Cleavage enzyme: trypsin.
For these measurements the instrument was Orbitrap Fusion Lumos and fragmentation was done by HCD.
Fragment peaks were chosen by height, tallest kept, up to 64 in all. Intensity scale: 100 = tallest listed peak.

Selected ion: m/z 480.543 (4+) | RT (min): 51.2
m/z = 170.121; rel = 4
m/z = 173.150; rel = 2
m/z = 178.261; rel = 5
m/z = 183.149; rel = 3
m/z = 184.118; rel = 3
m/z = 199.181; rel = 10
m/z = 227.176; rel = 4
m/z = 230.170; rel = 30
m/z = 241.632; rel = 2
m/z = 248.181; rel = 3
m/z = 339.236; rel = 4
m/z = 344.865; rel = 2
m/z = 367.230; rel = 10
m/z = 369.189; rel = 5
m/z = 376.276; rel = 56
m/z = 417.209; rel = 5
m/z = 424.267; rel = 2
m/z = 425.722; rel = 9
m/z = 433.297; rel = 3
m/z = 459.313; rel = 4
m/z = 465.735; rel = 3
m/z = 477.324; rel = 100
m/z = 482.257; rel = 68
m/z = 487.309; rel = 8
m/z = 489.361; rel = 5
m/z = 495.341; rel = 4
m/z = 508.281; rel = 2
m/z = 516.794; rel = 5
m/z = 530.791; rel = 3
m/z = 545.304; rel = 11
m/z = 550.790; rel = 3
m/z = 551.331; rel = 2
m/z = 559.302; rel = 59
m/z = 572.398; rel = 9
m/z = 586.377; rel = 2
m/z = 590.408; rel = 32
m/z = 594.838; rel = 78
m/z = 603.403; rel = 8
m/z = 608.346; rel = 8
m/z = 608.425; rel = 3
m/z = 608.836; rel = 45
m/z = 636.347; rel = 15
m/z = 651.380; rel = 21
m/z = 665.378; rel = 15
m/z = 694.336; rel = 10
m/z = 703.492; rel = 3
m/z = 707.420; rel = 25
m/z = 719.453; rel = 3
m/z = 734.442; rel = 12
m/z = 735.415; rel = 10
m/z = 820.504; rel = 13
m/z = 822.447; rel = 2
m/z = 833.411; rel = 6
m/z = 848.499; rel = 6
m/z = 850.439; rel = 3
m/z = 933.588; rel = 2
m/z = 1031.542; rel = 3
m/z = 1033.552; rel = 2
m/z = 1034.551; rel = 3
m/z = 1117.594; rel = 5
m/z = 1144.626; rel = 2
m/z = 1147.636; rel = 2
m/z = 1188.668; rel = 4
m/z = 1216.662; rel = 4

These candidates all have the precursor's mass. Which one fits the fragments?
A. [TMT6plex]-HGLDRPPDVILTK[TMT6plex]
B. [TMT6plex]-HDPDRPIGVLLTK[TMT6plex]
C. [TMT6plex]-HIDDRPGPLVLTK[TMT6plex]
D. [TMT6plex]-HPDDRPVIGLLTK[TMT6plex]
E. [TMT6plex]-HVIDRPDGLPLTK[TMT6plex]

Option B, [TMT6plex]-HDPDRPIGVLLTK[TMT6plex]. Matching the b and y ions to the spectrum gives 11 for A, 18 for B, 9 for C, 12 for D and 6 for E.

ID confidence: 99%
Marked peaks:
184.118: b1++
199.181: LL-CO internal
227.176: LL internal
230.170: whole tag
241.632: b2++
339.236: a1
367.230: b1
369.189: PDR internal
376.276: y1
417.209: b5-NH3++
424.267: RPIG internal
425.722: b5++
459.313: y2-H2O
465.735: b6-NH3++
477.324: y2
482.257: b2
530.791: b7++
550.790: b8-NH3++
559.302: b8++
572.398: y3-H2O
590.408: y3
608.836: b9++
636.347: PDRPIG internal
665.378: b10++
694.336: b4
703.492: y4
719.453: y11++
822.447: a5
833.411: b5-NH3
850.439: b5
1117.594: b8
1188.668: a9
1216.662: b9